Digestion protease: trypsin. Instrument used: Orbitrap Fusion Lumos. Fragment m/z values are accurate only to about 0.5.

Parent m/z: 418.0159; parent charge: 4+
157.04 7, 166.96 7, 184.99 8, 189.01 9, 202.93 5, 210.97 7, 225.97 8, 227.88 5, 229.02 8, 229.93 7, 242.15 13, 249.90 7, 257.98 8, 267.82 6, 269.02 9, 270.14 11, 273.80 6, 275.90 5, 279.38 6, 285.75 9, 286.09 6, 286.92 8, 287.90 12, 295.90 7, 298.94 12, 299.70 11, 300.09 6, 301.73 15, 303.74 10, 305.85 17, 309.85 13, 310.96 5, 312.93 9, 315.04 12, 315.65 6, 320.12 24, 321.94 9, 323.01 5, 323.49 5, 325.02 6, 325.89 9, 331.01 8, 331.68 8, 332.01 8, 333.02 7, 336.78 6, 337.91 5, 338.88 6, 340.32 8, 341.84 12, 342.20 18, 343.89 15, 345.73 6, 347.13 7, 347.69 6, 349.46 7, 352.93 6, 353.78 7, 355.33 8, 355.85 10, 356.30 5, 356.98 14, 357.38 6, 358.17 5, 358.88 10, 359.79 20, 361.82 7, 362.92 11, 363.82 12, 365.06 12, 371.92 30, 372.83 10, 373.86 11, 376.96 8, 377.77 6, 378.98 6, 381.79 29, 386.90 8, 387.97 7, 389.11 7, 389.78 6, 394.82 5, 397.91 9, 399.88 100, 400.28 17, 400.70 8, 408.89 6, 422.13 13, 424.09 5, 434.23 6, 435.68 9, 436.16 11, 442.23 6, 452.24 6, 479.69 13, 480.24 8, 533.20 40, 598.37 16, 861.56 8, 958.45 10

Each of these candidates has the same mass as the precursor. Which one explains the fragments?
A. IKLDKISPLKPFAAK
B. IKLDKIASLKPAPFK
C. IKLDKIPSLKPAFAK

IKLDKIPSLKPAFAK, candidate C.

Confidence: 0.99
Fragment ions: 242.15 (b2+); 355.33 (b3+); 436.16 (y4+); 452.24 (b4-H2O+); 479.69 (y9++); 533.20 (y5+); 598.37 (b5+); 861.56 (y8+); 958.45 (y9+)